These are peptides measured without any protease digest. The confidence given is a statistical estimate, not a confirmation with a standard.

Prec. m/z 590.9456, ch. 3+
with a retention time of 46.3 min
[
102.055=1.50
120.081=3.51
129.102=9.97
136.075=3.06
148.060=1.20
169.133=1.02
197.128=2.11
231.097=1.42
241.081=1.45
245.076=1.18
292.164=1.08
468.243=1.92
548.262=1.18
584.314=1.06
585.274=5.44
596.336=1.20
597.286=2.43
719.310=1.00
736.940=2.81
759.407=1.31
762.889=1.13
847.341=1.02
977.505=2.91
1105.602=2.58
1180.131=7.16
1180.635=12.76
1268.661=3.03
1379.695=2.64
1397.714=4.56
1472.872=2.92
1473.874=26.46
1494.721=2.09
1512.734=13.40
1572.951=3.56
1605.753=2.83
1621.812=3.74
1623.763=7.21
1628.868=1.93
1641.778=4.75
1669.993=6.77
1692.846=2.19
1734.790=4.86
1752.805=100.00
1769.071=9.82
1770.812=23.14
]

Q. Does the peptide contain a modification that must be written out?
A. Nope.

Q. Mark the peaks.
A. 468.243 = y4 | 596.336 = y5 | 759.407 = y6 | 977.505 = y8 | 1105.602 = y9 | 1268.661 = y10 | 1397.714 = y11 | 1512.734 = y12 | 1641.778 = y13 | 129.102 = y1-H2O | 1379.695 = y11-H2O | 1494.721 = y12-H2O | 1623.763 = y13-H2O | 241.081 = b2-H2O | 847.341 = b7-H2O | 102.055 = a1 | 231.097 = a2 | 585.274 = prec-NH3 3+ | 1770.812 = prec | 120.081 = F immonium | 136.075 = Y immonium

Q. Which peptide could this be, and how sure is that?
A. EEDEYKAFYKSFSK
Est. probability: 0.99

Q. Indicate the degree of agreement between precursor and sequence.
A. The theoretical m/z is 590.9456, which gives an error of +0.1 ppm.

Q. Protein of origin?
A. Endoplasmin (HSP90B1, Q95M18), residues 351 to 364.

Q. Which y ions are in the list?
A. y4, y5, y6, y8, y9, y10, y11, y12 and y13.